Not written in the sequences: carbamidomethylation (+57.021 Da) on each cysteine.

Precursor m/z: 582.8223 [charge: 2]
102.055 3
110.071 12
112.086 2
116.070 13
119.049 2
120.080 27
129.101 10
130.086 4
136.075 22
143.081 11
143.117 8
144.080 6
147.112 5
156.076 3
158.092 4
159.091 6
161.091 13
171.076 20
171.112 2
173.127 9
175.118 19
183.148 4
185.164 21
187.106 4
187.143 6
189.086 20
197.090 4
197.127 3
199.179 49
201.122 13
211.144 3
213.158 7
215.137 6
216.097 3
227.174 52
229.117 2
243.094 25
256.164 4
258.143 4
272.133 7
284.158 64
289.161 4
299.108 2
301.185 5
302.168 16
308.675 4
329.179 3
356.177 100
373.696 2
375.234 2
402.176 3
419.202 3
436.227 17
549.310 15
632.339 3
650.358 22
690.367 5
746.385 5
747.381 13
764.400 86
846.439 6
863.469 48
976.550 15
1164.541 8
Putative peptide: STLVNTLFNR (prob. 99%)
Elemental formula: C51H85N15O16; Monoisotopic mass: 1163.6299 Da; Precursor mass error: +0.2 ppm; Cleavages seen: 8 of 9; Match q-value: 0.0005; Protein: Septin (DASC09_051710, A0AAV5QTF7); Measured neutral mass: 1163.630 Da; Order not fixed by the main ion series: S1-T2
Assignments: 175.118: y1, 289.161: y2, 436.227: y3, 549.310: y4, 650.358: y5, 764.400: y6, 863.469: y7, 976.550: y8, 189.086: b2, 302.168: b3, 158.092: y1-NH3, 272.133: y2-NH3, 419.202: y3-NH3, 746.385: y6-H2O, 373.696: y6-H2O(2+), 846.439: y7-NH3, 171.076: b2-H2O, 284.158: b3-H2O, 161.091: a2, 185.164: internal LV-CO, 187.143: internal TL-CO, 197.127: internal TL-H2O, 213.158: internal LV, 215.137: internal TL, 216.097: internal NT, 329.179: internal NTL, 112.086: imm. R-NH3, 120.080: imm. F

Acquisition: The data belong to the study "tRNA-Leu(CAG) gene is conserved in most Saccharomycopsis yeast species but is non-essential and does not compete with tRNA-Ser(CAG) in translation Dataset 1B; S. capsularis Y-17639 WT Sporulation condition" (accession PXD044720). Sample origin: Saccharomycopsis capsularis. The proteins had been digested by trypsin. The data come from Q Exactive. Processing: isotope clusters collapsed and converted to charge 1; other peaks left as measured.